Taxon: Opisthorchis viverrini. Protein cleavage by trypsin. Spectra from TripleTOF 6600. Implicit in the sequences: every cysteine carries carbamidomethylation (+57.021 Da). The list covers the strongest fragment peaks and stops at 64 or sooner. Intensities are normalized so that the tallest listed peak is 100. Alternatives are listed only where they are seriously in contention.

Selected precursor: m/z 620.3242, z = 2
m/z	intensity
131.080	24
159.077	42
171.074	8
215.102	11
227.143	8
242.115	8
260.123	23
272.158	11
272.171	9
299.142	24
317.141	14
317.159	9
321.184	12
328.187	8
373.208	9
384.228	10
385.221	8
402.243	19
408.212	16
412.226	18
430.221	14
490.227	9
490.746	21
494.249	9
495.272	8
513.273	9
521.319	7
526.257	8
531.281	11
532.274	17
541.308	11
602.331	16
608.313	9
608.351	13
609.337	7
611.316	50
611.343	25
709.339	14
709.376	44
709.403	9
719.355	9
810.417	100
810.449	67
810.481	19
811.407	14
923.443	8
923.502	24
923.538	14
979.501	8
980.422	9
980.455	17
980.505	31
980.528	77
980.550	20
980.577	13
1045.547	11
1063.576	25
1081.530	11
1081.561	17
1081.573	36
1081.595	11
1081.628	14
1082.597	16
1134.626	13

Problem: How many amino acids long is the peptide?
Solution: A total of 13 residues.

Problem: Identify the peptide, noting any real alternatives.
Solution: SATGLTTSISSSK - 99%

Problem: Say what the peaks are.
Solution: {"408.212": "y4", "608.313": "y6", "709.376": "y7", "810.417": "y8", "923.502": "y9", "980.528": "y10", "1081.573": "y11", "159.077": "b2", "260.123": "b3", "317.141": "b4", "531.281": "b6", "719.355": "b8", "1063.576": "y11-H2O", "242.115": "b3-H2O", "412.226": "b5-H2O", "513.273": "b6-H2O", "131.080": "a2", "611.316": "parent-H2O(2+)", "272.158": "int TGL", "373.208": "int TGLT"}